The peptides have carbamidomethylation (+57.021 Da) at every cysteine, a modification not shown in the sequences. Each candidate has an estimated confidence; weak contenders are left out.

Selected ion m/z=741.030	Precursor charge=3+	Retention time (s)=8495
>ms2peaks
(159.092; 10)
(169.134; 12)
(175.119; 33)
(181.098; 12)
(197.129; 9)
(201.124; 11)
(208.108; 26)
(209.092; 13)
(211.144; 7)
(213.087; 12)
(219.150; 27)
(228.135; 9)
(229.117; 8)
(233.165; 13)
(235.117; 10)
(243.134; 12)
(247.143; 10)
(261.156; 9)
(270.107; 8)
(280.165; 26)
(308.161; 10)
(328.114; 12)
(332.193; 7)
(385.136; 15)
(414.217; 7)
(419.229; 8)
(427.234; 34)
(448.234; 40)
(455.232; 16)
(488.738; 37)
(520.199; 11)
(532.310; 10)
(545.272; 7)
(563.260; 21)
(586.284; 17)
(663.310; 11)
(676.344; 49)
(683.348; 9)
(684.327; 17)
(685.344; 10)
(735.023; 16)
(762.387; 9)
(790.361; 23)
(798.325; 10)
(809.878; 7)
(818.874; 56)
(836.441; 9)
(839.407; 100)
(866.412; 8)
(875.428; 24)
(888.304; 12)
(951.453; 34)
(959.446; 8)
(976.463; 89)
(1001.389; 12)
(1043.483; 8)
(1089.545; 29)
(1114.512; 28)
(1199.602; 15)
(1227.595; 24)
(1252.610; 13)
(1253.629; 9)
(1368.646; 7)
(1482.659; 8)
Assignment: QPVFLGPDDYLHYLDCLR
Conf.: almost certain
Close rivals: n/a
Modifications: only the fixed ones | Monoisotopic mass: 2220.0674 Da | Bond coverage: 13 of 17 | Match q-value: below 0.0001 | Protein: Transposase or inactive derivative (Rmet_3264, Q1LI90) | Residues: 24-41 | Precursor neutral mass: 2220.068 Da
Peak annotations: y6 (839.41), y7 (976.46), y13 2+ (818.87), y5 (676.34), y3 (448.23), y7 2+ (488.74), b9-H2O (951.45), y1 (175.12), y8 (1089.55), b10-H2O (1114.51), internal VF-CO (219.15), b2-H2O (208.11), y14 2+ (875.43), b11-H2O (1227.60), y12 2+ (790.36), y4 (563.26), y10 2+ (684.33), b4-NH3 (455.23), p-H2O 3+ (735.02), internal GPDD (385.14), y9 (1252.61), b2-NH3 (209.09), internal PV-CO (169.13), internal PDD (328.11), internal PD (213.09), internal LD-CO (201.12), internal VF (247.14), b3-NH3 (308.16), b8-H2O (836.44), internal PV (197.13), internal GPD (270.11), y11 (1482.66), internal LD (229.12), y14-H2O 2+ (866.41), y7-NH3 (959.45), y13-H2O 2+ (809.88), y8 2+ (545.27)

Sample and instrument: Species: Cupriavidus metallidurans CH34. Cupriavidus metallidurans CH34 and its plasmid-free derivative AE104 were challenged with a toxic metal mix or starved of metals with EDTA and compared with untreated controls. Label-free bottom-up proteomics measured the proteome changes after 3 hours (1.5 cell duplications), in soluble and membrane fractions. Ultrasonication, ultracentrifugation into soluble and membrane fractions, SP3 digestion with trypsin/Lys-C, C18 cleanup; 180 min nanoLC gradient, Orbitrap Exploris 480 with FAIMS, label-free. Peptides were generated by digestion with trypsin. Acquisition details: instrument Orbitrap Exploris 480, fragmentation HCD.